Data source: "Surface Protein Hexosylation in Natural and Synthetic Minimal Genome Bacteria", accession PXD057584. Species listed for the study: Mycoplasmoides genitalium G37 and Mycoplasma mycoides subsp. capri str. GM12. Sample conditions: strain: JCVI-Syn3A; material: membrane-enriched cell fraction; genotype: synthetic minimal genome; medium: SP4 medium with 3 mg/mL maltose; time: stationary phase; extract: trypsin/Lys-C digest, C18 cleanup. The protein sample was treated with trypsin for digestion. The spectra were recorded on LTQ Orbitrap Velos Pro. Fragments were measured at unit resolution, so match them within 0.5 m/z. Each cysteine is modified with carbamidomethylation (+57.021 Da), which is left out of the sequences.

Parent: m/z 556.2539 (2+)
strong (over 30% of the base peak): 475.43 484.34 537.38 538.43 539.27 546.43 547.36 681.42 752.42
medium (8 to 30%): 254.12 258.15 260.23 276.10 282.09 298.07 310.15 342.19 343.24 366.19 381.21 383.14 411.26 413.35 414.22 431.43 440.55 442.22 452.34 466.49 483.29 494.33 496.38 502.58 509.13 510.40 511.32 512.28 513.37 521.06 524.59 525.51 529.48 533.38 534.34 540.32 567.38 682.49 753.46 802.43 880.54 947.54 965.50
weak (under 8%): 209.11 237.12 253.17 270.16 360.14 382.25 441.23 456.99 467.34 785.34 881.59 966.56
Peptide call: SGSQANDAAYK (very strong, 99%)
Mods: none; Molecular formula: C45H70N14O19; Monoisotopic mass: 1110.4942 Da; Error: -0.8 ppm; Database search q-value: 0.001; Precursor neutral mass: 1110.493 Da; Order taken from the database: S1-G2
Fragment ions:
y_2 310.15
b_4-H2O 342.19
b_4-NH3 343.24
b_4 360.14
y_3 381.21
b_5-H2O 413.35
b_5-NH3 414.22
b_5 431.43
y_4 452.34
y_9++ 484.34
parent-H2O++ 547.36
y_5 567.38
y_6 681.42
y_6 iso1 682.49
y_7 752.42
y_7 iso1 753.46
b_9-NH3 785.34
b_9 802.43
y_8 880.54
y_8 iso1 881.59
b_10-H2O 947.54
b_10 965.50
b_10 iso1 966.56